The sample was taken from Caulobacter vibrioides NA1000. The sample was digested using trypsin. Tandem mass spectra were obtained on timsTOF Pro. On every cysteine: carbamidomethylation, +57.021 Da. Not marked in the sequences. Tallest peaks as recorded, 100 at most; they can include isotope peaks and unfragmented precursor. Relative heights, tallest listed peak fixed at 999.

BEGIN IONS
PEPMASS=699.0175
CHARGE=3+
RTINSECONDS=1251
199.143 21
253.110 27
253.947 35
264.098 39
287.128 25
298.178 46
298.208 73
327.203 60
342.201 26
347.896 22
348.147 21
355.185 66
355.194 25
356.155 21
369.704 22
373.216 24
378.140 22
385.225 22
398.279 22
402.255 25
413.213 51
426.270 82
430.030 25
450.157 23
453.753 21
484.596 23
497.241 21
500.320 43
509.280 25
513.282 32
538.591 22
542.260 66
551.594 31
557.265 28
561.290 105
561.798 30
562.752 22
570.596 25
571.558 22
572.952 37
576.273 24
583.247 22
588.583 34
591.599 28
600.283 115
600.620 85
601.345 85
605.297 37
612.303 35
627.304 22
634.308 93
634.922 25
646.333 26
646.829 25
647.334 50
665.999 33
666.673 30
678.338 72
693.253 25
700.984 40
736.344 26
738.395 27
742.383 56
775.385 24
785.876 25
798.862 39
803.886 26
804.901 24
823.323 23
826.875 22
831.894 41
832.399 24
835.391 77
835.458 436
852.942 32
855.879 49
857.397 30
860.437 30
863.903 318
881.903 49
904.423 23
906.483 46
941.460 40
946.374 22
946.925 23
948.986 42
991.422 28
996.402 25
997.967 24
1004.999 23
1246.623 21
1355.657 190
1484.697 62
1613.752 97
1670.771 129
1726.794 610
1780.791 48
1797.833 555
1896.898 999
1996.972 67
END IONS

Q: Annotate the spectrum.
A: y5 at 601.345; y6 at 738.395; y6²⁺ at 369.704; y7 at 835.458; y8 at 906.483; y8²⁺ at 453.753; y10²⁺ at 561.290; y12 at 1355.657; y12²⁺ at 678.338; y13 at 1484.697; y15²⁺ at 835.391; y16 at 1726.794; y16²⁺ at 863.903; y17 at 1797.833; y18 at 1896.898; y19³⁺ at 665.999; b2 at 199.143; b3 at 298.208; b5 at 426.270; b18²⁺ at 904.423; y3-NH3 at 385.225; y4-NH3 at 513.282; y12-CH4SO²⁺ at 646.333; y15-NH3²⁺ at 826.875; y17-NH3 at 1780.791; a5 at 398.279; internal VVAG at 327.203

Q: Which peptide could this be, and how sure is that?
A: VVVAGGQESM(ox)SQAPHAQNLR (confident)